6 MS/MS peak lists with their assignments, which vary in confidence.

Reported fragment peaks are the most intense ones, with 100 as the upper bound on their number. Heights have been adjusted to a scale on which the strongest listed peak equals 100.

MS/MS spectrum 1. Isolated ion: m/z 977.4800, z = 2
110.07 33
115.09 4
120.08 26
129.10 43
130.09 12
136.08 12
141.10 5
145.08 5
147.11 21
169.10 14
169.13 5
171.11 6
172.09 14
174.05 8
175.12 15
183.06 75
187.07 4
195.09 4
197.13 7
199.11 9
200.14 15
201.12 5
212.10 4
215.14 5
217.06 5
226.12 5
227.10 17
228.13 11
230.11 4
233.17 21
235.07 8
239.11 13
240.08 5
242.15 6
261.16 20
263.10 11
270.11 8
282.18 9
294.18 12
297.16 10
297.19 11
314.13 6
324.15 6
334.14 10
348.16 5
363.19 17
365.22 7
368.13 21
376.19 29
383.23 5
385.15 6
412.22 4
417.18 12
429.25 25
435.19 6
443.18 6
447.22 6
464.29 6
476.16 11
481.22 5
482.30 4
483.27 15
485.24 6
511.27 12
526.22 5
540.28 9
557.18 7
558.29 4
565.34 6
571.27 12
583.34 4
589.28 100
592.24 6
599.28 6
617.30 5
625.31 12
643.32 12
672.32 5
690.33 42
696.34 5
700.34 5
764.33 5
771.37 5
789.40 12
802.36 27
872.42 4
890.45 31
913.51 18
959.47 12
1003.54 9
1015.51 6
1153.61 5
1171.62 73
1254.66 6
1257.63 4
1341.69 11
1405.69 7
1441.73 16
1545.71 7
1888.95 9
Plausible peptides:
1. IFDATSM[Oxidation]PAITVTPESEK selected as M+1 (prob. 99%)
Monoisotopic mass: 1951.9449 Da; Matched intensity: 45%; Bond coverage: 12 of 17; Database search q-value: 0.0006; Precursor neutral mass: 1952.945 Da (M+1 peak)
Annotated peaks:
| m/z | ion |
|---|---|
| 589.28 | y5 |
| 1171.62 | y11 |
| 129.10 | y1-H2O |
| 690.33 | y6 |
| 890.45 | y8 |
| 376.19 | b3 |
| 120.08 | immonium F |
| 233.17 | a2 |
| 147.11 | y1 |
| 261.16 | b2 |
| 363.19 | y3 |
| 789.40 | y7 |
| 130.09 | y1-NH3 |
| 571.27 | y5-H2O |
| 1341.69 | y13-CH4SO |
| 334.14 | internal FDA |
| 1003.54 | y9 |
| 282.18 | internal PAI |
| 1405.69 | y13 |
| 435.19 | internal FDAT |
| 447.22 | b4 |
| 314.13 | internal PES |
| 443.18 | internal PESE |
| 1254.66 | y12-CH4SO |
| 764.33 | b7-H2O |
| 672.32 | y6-H2O |
| 1153.61 | y11-H2O |
| 617.30 | b6-H2O |
| 383.23 | internal PAIT |
| 583.34 | internal PAITVT |
| 482.30 | internal PAITV |

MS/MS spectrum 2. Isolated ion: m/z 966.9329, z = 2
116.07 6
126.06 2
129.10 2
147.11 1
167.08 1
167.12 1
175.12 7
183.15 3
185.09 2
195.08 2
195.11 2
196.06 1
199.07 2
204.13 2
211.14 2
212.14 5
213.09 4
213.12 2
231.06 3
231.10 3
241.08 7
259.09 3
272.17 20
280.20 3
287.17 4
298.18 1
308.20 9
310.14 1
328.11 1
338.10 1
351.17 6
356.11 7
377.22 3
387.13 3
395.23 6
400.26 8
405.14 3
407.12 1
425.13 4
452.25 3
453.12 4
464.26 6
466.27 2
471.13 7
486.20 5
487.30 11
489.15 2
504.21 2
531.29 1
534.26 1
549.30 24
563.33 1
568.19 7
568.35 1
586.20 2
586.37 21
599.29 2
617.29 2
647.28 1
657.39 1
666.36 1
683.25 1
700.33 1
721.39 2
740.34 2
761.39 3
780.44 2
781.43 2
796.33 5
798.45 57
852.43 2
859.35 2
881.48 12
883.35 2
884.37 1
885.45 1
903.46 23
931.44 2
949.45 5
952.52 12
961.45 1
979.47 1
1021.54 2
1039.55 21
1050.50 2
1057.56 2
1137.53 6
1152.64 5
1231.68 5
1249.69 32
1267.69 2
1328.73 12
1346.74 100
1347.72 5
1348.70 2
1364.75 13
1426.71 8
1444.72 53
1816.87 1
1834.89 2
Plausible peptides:
1. EEDDPPLSAT[Phospho]PDVSKPR (prob. 99%)
Monoisotopic mass: 1931.8514 Da; Matched intensity: 69%; Bond coverage: 12 of 16; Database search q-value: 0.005; Precursor neutral mass: 1931.851 Da
Annotated peaks:
| m/z | ion |
|---|---|
| 1346.74 | y13-H3PO4 |
| 798.45 | y7 |
| 1444.72 | y13 |
| 1249.69 | y12-H3PO4 |
| 586.37 | y5 |
| 1039.55 | y10-H3PO4 |
| 272.17 | y2 |
| 881.48 | y8-H3PO4 |
| 952.52 | y9-H3PO4 |
| 487.30 | y4 |
| 308.20 | internal PPL |
| 1426.71 | y13-H2O |
| 241.08 | b2-H2O |
| 568.19 | b5-H2O |
| 471.13 | b4-H2O |
| 175.12 | y1 |
| 356.11 | b3-H2O |
| 395.23 | internal PPLS |
| 1137.53 | y10 |
| 1152.64 | y11-H3PO4 |
| 796.33 | b7 |
| 213.09 | internal DP |
| 231.10 | a2 |
| 183.15 | internal PL-CO |
| 231.06 | internal DD |
| 259.09 | b2 |
| 780.44 | y7-H2O |
| 1050.50 | y9 |
| 586.20 | b5 |
| 211.14 | internal PL |
| 617.29 | y11-NH3++ |
| 466.27 | internal PPLSA |
| 185.09 | internal DP-CO |
| 195.11 | internal PP |
| 489.15 | b4 |
| 298.18 | internal PLS |
| 647.28 | internal PPLSAT[Phospho] |
| 979.47 | y8 |
| 310.14 | internal DPP |
| 167.12 | internal PP-CO |
| 568.35 | y5-H2O |
| 683.25 | b6 |
| 328.11 | internal DDP |
| 961.45 | y8-H2O |

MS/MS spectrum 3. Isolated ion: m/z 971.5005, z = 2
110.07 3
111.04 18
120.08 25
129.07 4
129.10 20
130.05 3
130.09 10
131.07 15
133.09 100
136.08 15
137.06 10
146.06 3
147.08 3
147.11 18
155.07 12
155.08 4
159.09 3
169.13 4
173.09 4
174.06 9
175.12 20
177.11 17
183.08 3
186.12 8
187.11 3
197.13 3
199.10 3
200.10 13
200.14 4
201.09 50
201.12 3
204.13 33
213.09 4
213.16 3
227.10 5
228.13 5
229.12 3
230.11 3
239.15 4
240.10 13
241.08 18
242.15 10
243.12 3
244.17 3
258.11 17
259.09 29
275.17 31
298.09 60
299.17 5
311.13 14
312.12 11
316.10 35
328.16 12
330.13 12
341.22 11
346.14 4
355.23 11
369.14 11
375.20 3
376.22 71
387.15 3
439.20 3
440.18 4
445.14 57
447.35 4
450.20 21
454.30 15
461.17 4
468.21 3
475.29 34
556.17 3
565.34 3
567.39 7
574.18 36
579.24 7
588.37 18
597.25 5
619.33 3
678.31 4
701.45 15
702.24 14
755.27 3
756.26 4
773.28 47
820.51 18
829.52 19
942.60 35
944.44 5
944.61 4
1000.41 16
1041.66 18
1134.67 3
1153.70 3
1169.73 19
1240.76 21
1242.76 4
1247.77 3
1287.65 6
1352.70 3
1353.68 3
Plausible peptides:
1. C[Pyro-carbamidomethyl]TAEEQAQVIQLLVTAGK (prob. 70%)
2. something unlisted (prob. 30%)
Precursor neutral mass: 1940.986 Da
Annotated peaks:
| m/z | ion |
|---|---|
| 376.22 | y4 |
| 298.09 | b3-H2O |
| 445.14 | b4 |
| 201.09 | internal AE |
| 773.28 | b7 |
| 574.18 | b5 |
| 316.10 | b3 |
| 942.60 | y9 |
| 475.29 | y5 |
| 204.13 | y2 |
| 275.17 | y3 |
| 259.09 | internal EE |
| 1240.76 | y12 |
| 129.10 | y1-H2O |
| 1169.73 | y11 |
| 829.52 | y8 |
| 241.08 | internal EE-H2O |
| 147.11 | y1 |
| 1041.66 | y10 |
| 588.37 | y6 |
| 258.11 | internal EQ |
| 1000.41 | b9 |
| 454.30 | internal VIQL |
| 701.45 | y7 |
| 702.24 | b6 |
| 240.10 | internal EQ-H2O |
| 200.10 | internal QA |
| 328.16 | internal QAQ |
| 330.13 | internal AEE |
| 312.12 | internal AEE-H2O |
| 341.22 | internal QVI |
| 369.14 | internal EEQ-H2O |
| 355.23 | internal IQL |
| 242.15 | internal IQ |
| 130.09 | y1-NH3 |
| 186.12 | y2-H2O |
| 299.17 | internal AQV |
| 228.13 | internal QV |
| 129.07 | internal AG |
| 200.14 | internal QV-CO |
| 155.08 | internal TA-H2O |
| 173.09 | internal TA |
| 755.27 | b7-H2O |
| 187.11 | y2-NH3 |
| 213.16 | internal VI |
| 230.11 | internal TAG |
| 556.17 | b5-H2O |
| 387.15 | internal EEQ |
| 183.08 | internal AE-H2O |
| 201.12 | internal VT |

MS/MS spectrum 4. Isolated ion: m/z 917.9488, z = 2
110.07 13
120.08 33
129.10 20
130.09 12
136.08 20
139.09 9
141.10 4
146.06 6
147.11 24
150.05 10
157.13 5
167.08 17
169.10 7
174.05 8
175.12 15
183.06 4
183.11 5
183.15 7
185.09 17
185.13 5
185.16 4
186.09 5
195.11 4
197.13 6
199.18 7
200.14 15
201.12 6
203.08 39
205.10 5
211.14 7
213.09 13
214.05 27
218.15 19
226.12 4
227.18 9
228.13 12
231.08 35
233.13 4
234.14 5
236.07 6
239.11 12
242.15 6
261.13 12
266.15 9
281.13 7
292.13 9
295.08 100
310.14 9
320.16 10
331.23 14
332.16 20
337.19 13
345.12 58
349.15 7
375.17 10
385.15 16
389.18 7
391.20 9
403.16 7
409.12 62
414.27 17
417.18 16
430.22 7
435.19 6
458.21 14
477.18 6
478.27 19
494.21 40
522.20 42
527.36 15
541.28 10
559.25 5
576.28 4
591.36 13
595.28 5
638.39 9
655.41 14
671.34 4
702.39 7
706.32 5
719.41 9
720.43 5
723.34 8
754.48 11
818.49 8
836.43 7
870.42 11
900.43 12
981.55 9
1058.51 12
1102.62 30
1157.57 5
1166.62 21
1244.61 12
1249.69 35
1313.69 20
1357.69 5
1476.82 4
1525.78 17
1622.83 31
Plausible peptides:
1. M[Dioxidation]MNIFGQYVQLM[Oxidation]LAK (prob. 55%)
2. MM[Dioxidation]NIFGQYVQLM[Oxidation]LAK (prob. 35%)
Precursor neutral mass: 1833.883 Da
Annotated peaks under the best match:
| m/z | ion |
|---|---|
| 295.08 | b2 |
| 409.12 | b3 |
| 522.20 | b4 |
| 494.21 | a4 |
| 1249.69 | y11-CH4SO |
| 120.08 | immonium F |
| 1102.62 | y10-CH4SO |
| 147.11 | y1 |
| 1166.62 | y10 |
| 129.10 | y1-H2O |
| 1313.69 | y11 |
| 136.08 | immonium Y |
| 478.27 | y4 |
| 218.15 | y2 |
| 414.27 | y4-CH4SO |
| 527.36 | y5-CH4SO |
| 200.14 | y2-H2O |
| 331.23 | y3 |
| 655.41 | y6-CH4SO |
| 591.36 | y5 |
| 130.09 | y1-NH3 |
| 754.48 | y7-CH4SO |
| 719.41 | y6 |
| 391.20 | internal QYV |
| 981.55 | y8 |
| 818.49 | y7 |
| 702.39 | y6-NH3 |
| 389.18 | internal QLM[Oxidation] |
| 349.15 | internal GQY |
| 836.43 | y14++ |
| 201.12 | y2-NH3 |
| 1476.82 | y13-CH4SO |

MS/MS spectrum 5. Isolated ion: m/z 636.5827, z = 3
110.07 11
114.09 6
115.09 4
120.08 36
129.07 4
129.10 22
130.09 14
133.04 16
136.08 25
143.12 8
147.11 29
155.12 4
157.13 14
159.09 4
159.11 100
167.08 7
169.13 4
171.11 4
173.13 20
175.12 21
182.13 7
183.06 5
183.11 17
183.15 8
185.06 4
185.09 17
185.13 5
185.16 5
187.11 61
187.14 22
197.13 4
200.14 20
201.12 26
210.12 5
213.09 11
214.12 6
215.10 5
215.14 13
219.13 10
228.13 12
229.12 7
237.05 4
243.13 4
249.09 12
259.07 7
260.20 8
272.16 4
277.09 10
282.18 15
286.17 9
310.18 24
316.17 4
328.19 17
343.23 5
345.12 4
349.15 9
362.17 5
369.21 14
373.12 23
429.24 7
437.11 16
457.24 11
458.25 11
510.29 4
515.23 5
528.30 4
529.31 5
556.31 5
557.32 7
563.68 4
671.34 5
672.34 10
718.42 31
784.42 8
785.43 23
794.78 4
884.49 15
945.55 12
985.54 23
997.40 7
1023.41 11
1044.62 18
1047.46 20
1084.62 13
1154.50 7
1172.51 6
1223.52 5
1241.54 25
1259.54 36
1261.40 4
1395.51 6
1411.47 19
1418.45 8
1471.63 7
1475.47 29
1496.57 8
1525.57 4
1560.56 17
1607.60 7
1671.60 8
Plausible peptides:
1. M[Oxidation]EC[Carbamidomethyl]PDPDGLGYEGLTLS, carrying a calcium ion in place of two protons (+37.947 Da) at an undetermined site (prob. 40%)
2. something unlisted (prob. 60%)
Precursor neutral mass: 1906.726 Da
Annotated peaks:
| m/z | ion |
|---|---|
| 1259.54 | y12 |
| 1475.47 | b13 |
| 201.12 | y2-H2O |
| 1241.54 | y12-H2O |
| 136.08 | immonium Y |
| 373.12 | b3-CH4SO |
| 1411.47 | b13-CH4SO |
| 437.11 | b3 |
| 133.04 | immonium C(cam) |
| 249.09 | a2 |
| 213.09 | b2-CH4SO |
| 219.13 | y2 |
| 277.09 | b2 |
| 1671.60 | b15-H2O |
| 1418.45 | b12 |
| 1471.63 | y14 |
| 259.07 | b2-H2O |

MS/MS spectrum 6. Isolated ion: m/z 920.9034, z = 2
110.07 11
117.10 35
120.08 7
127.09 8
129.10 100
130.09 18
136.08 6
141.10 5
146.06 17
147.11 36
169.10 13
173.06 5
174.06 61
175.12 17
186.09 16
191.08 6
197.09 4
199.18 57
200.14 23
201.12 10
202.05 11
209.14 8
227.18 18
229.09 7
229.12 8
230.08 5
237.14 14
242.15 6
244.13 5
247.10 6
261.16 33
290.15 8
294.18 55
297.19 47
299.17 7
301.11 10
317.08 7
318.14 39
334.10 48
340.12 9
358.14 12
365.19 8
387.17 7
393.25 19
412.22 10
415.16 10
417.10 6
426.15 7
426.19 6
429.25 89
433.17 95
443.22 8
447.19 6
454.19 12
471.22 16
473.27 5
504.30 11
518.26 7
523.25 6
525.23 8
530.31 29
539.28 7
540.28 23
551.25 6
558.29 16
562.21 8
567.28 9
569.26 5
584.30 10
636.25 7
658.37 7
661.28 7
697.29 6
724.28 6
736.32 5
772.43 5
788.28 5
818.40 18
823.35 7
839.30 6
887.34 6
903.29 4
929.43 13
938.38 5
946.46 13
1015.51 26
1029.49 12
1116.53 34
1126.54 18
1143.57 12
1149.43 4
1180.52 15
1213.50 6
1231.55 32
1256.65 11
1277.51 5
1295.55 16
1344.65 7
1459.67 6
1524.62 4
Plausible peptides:
1. VW[Dioxidation]DLDSM[Oxidation]QC[Carbamidomethyl]QHVFK (prob. 90%)
Monoisotopic mass: 1839.7920 Da; Matched intensity: 39%; Bond coverage: 11 of 13; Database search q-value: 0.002; Precursor neutral mass: 1839.792 Da
Annotated peaks:
| m/z | ion |
|---|---|
| 129.10 | y1-H2O |
| 433.17 | b3 |
| 294.18 | y2 |
| 318.14 | b2 |
| 147.11 | y1 |
| 1116.53 | y9-CH4SO |
| 1231.55 | y10-CH4SO |
| 530.31 | y4 |
| 393.25 | y3 |
| 130.09 | y1-NH3 |
| 818.40 | y6 |
| 1295.55 | y10 |
| 1180.52 | y9 |
| 946.46 | y7 |
| 929.43 | y7-NH3 |
| 1029.49 | y8-CH4SO |
| 110.07 | immonium H |
| 415.16 | b3-H2O |
| 562.21 | internal W[Dioxidation]DLD |
| 525.23 | internal C[Carbamidomethyl]QHV |
| 290.15 | a2 |
| 120.08 | immonium F |
| 661.28 | b5 |
| 658.37 | y5 |
| 1459.67 | y12-CH4SO |
| 447.19 | internal W[Dioxidation]DL |

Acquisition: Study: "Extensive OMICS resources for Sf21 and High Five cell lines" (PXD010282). The study's record names Spodoptera frugiperda and Trichoplusia ni. Protein digestion was performed with trypsin. Fragment m/z values are singly charged equivalents where a charge could be assigned, and as recorded otherwise.